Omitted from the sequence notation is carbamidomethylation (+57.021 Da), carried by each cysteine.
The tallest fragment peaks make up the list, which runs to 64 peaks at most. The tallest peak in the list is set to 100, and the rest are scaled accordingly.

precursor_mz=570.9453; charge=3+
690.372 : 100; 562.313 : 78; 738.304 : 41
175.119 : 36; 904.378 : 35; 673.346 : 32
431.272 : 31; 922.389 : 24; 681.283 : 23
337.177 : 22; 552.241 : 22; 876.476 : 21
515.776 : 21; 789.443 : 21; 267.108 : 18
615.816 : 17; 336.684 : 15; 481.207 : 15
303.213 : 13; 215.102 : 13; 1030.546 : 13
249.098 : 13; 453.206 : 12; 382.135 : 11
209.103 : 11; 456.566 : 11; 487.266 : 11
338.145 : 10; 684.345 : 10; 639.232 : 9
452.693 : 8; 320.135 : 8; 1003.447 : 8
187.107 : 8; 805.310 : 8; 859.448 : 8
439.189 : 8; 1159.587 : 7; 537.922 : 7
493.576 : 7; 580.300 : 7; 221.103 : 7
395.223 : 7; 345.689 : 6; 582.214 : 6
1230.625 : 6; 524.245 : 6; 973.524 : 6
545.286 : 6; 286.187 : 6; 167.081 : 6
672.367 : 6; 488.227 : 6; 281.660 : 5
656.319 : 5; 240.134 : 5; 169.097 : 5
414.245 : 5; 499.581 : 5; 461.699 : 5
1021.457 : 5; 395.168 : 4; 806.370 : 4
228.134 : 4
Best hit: VDEHAEGPSVQMQKR
How sure: 99%
PTMs: none | Chemical formula: C70H115N23O25S | Intensity explained: 90% | Species: Ruegeria pomeroyi | Neutral mass: 1709.814 Da | Stretches of unproven order: none
Fragment assignments:
690.372 : 100 <y5>; 562.313 : 78 <y4>; 738.304 : 41 <b7>
175.119 : 36 <y1>; 904.378 : 35 <b9-H2O>; 673.346 : 32 <y5-NH3>
431.272 : 31 <y3>; 922.389 : 24 <b9>; 681.283 : 23 <b6>
337.177 : 22 <y5-NH3²⁺>; 552.241 : 22 <b5>; 876.476 : 21 <y7>
515.776 : 21 <y9²⁺>; 789.443 : 21 <y6>; 267.108 : 18 <internal EH>
615.816 : 17 <y11²⁺>; 336.684 : 15 <?>; 481.207 : 15 <b4>
303.213 : 13 <y2>; 215.102 : 13 <b2>; 1030.546 : 13 <y9>
249.098 : 13 <internal EH-H2O>; 453.206 : 12 <a4>; 382.135 : 11 <internal DEH>
209.103 : 11 <internal HA>; 456.566 : 11 <y12³⁺>; 487.266 : 11 <y8²⁺>
338.145 : 10 <internal EHA>; 684.345 : 10 <y12²⁺>; 639.232 : 9 <?>
452.693 : 8 <b9-H2O²⁺>; 320.135 : 8 <internal EHA-H2O>; 1003.447 : 8 <b10-H2O>
187.107 : 8 <a2>; 805.310 : 8 <?>; 859.448 : 8 <y7-NH3>
439.189 : 8 <?>; 1159.587 : 7 <y10>; 537.922 : 7 <y14³⁺>
493.576 : 7 <?>; 580.300 : 7 <y10²⁺>; 221.103 : 7 <?>
395.223 : 7 <y6²⁺>; 345.689 : 6 <y5²⁺>; 582.214 : 6 <?>
1230.625 : 6 <y11>; 524.245 : 6 <a5>; 973.524 : 6 <y8>
545.286 : 6 <y4-NH3>; 286.187 : 6 <y2-NH3>; 167.081 : 6 <?>
672.367 : 6 <?>; 488.227 : 6 <?>; 281.660 : 5 <y4²⁺>
656.319 : 5 <?>; 240.134 : 5 <?>; 169.097 : 5 <?>
414.245 : 5 <y3-NH3>; 499.581 : 5 <y13³⁺>; 461.699 : 5 <b9²⁺>
1021.457 : 5 <b10>; 395.168 : 4 <internal HAEG>; 806.370 : 4 <?>
228.134 : 4 <internal VQ>

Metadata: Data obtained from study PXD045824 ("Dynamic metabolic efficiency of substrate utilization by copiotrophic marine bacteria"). Species in the dataset: Alteromonas macleodii and Ruegeria pomeroyi DSS-3. The sample: strain: DSS-3; material: cells; medium: glucose + acetate. Protease used: trypsin. The experiment used Orbitrap Fusion as its mass spectrometer.